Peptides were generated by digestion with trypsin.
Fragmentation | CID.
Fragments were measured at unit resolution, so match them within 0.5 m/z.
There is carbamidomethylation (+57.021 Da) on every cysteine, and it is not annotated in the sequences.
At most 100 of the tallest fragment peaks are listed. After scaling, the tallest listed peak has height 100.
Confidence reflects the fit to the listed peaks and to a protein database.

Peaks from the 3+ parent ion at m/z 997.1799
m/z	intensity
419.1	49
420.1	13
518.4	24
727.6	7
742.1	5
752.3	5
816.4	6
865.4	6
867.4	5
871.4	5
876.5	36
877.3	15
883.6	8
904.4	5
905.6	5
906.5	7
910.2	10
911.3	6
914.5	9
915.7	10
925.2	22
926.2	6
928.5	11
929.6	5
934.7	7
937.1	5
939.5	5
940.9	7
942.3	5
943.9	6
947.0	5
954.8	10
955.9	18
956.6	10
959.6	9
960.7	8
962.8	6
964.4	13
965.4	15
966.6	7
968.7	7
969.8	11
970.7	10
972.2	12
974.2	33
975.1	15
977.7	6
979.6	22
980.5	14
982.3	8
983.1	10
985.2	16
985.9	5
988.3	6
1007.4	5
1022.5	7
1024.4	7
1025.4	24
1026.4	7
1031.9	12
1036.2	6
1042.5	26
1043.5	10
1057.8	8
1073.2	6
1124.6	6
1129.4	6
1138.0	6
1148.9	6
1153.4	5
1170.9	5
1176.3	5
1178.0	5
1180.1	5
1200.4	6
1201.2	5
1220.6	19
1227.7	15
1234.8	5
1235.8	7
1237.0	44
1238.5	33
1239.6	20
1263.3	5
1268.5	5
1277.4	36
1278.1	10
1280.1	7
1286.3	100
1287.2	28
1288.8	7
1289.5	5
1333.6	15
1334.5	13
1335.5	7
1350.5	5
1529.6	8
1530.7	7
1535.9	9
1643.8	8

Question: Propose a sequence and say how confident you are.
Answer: SLLVWDLTNPVPSLGDGTVGTDYAVPFR - 0.99

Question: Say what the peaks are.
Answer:
419.1	y3 +PFR
518.4	y4 +V
752.3	y6 +YA
1025.4	y9 +GTD
1124.6	y10 +V
876.5	y17²⁺
1031.9	y20²⁺ +NPV
928.5	b8
1042.5	b9 +N
1238.5	b11 +PV
1535.9	b14 +PSL
983.1	b19²⁺
1237.0	b24²⁺
1286.3	b25²⁺ +V
1007.4	y9-H2O
965.4	y19-H2O²⁺
1024.4	b9-H2O
1220.6	b11-H2O
1227.7	b24-H2O²⁺
1277.4	b25-H2O²⁺
974.2	y19²⁺ or b19-H2O²⁺
420.1	y3 isotope
929.6	b8 isotope
1026.4	y9 isotope
1043.5	b9 isotope
1239.6	b11 isotope

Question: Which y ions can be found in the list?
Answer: y3, y4, y6, y9, y10, y17 and y20.

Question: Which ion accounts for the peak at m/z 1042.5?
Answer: For m/z 1042.5, the assignment is b9: the first 9 residues (SLLVWDLTN), charge 1+.

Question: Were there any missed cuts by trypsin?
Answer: The peptide contains none.